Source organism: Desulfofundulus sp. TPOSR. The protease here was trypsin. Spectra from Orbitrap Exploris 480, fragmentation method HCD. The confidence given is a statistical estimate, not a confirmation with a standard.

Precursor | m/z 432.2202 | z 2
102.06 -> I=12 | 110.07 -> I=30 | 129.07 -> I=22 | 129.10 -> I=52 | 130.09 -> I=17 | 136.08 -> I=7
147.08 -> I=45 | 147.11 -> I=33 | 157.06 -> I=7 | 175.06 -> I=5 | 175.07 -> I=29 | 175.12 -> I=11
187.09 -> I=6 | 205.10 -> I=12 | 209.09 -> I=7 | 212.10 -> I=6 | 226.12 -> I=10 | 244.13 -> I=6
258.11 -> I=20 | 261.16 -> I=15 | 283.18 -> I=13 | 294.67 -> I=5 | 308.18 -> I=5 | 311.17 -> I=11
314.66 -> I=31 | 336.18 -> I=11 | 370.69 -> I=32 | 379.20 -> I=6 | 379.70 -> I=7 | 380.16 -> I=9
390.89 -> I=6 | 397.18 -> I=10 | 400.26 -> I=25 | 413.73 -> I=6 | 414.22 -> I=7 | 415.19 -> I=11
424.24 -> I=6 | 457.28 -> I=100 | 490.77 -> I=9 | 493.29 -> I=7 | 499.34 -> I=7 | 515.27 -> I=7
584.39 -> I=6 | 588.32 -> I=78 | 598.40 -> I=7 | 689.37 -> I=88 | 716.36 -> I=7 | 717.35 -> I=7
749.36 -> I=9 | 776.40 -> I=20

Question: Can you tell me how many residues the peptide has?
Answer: It has 9 residues.

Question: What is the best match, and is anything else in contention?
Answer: SSTMGPGVK 99%

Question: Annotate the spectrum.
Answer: 457.28 [y5]; 689.37 [y7]; 588.32 [y6]; 129.10 [y1-H2O]; 147.08 [a2]; 147.11 [y1]; 175.07 [b2]; 400.26 [y4]; 776.40 [y8]; 258.11 [b3-H2O]; 130.09 [y1-NH3]; 311.17 [internal GPGV]; 336.18 [y7-H2O++]; 157.06 [b2-H2O]; 379.70 [y8-H2O++]; 212.10 [internal GPG]; 294.67 [y6++]